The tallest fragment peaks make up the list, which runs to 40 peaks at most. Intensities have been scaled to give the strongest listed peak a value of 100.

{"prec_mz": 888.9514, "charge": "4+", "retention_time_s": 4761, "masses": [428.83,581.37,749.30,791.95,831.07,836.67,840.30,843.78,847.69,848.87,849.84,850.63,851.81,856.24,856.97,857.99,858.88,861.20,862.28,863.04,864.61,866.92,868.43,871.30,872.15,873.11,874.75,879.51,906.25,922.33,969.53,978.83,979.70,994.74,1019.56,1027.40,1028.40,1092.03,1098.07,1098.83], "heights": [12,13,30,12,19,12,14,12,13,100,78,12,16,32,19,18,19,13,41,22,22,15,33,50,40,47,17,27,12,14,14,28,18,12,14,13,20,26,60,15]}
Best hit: M[Oxidation]NPLVSVLHLYDVVNTPGVTADISHM[Oxidation]DTGAVVR
ID confidence: 0.90
Modifications: oxidation on M1 and oxidation on M26 | Chemical formula: C154H250N42O50S2 | Mass error: +0.4 ppm | Explained intensity: 21% | Backbone bonds with an ion: 5 of 32 | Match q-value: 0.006 | Stretches of unproven order: M1-N2, P3-V13, V14-N15, P17-H25, M26-R33
Peak annotations: y(31) 3+ 1098.07 | y(17) 2+ 871.30 | b(15) 2+ 856.24 | b(13) 2+ 749.30 | y(8) 864.61 | y(18) 2+ 922.33

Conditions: The proteins had been digested by trypsin. Acquired with CID fragmentation. Fragment m/z values are accurate only to about 0.5.